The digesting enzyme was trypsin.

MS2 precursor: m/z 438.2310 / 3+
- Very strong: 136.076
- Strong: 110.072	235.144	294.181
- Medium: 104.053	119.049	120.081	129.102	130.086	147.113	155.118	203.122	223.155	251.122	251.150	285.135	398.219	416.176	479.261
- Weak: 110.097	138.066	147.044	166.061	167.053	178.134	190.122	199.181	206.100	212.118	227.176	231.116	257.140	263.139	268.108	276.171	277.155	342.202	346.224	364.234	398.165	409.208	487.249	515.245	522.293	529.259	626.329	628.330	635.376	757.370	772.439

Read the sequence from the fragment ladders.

Precursor m/z 438.2310, charge 3+, neutral mass 1311.671 Da.

Beginning at water plus a proton (19.018), read the y ions from the C-terminus:
y1 147.113: +128.095 = K
y2 294.181: +147.068 = F
y3 409.208: +115.027 = maybe D
y4 522.293: +113.085 = L/I
y5 635.376: +113.083 = L/I
y6 772.439: +137.063 = H
From the end of the y ladder to the whole peptide (MH+): 540.24 = a gap that this step does not resolve

Reading, N- to C-terminus: [540.24 Da]HLL[115.027 Da]FK (unresolved stretches are given as masses). Mass does not tell L from I, so L stands for either.

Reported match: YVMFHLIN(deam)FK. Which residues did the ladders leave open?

- YVMF: calculated 540.241, observed 540.24
- N(deam): calculated 115.027, observed 115.027
The peptide's calculated mass is 1311.669 Da.

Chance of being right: 99%
Fragment ions: 147.113 y1+ +K | 294.181 y2+ +F | 409.208 y3+ +N(deam) | 522.293 y4+ +I | 635.376 y5+ +L | 772.439 y6+ +H | 263.139 b2+ +YV | 129.102 y1-H2O+ | 130.086 y1-NH3+ | 276.171 y2-H2O+ | 277.155 y2-NH3+ | 235.144 a2+ | 199.181 int(LI-CO) | 203.122 int(VM-CO) | 223.155 int(HL-CO) | 227.176 int(LI) | 231.116 int(VM) | 251.150 int(HL) | 257.140 int(FH-CO) | 285.135 int(FH) | 342.202 int(LIN(deam)) | 364.234 int(HLI) | 398.219 int(FHL) | 416.176 int(MFH) | 479.261 int(HLIN(deam)) | 515.245 int(VMFH) | 529.259 int(MFHL) | 104.053 imm(M) | 110.072 imm(H) | 120.081 imm(F) | 136.076 imm(Y)